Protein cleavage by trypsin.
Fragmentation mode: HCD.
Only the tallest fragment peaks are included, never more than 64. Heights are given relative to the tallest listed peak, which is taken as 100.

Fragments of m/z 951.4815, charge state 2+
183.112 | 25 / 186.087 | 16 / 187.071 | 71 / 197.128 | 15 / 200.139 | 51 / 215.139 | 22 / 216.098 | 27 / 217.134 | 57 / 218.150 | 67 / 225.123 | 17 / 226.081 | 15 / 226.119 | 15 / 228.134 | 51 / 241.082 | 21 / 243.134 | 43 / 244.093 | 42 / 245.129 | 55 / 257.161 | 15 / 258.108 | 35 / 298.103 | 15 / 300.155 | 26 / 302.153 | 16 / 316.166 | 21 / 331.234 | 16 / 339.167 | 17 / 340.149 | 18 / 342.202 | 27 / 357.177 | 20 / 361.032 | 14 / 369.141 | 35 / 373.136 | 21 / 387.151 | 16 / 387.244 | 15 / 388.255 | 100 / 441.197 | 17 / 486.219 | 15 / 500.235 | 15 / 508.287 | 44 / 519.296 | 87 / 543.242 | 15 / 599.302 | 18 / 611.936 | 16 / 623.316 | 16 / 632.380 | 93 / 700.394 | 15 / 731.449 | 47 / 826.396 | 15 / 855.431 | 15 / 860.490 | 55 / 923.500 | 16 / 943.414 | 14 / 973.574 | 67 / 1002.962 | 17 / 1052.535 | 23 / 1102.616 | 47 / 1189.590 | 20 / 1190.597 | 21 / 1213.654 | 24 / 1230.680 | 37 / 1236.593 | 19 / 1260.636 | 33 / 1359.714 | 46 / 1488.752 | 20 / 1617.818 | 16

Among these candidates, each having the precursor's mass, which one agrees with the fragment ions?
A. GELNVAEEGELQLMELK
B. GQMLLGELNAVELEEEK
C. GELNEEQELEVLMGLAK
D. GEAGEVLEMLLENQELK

C. Matching the b and y ions to the spectrum gives 4 for A, 1 for B, 15 for C and 4 for D.

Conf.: 99%
Annotation: 388.255 [y4], 632.380 [y6], 519.296 [y5], 187.071 [b2], 218.150 [y2], 973.574 [y9], 860.490 [y8], 200.139 [y2-H2O], 228.134 [internal LN], 1102.616 [y10], 731.449 [y7], 1359.714 [y12], 243.134 [internal EL], 244.093 [internal NE], 1230.680 [y11], 258.108 [internal EQ], 369.141 [internal EEQ-H2O], 216.098 [internal NE-CO], 342.202 [internal LEV], 300.155 [b3], 1213.654 [y11-NH3], 215.139 [internal EL-CO], 373.136 [internal NEE], 1488.752 [y13], 357.177 [internal ELN], 225.123 [internal EL-H2O], 339.167 [internal ELN-H2O], 387.151 [internal EEQ], 302.153 [internal LMG], 331.234 [y3], 226.081 [internal NE-H2O], 543.242 [b5], 500.235 [internal EQEL], 486.219 [internal ELNE]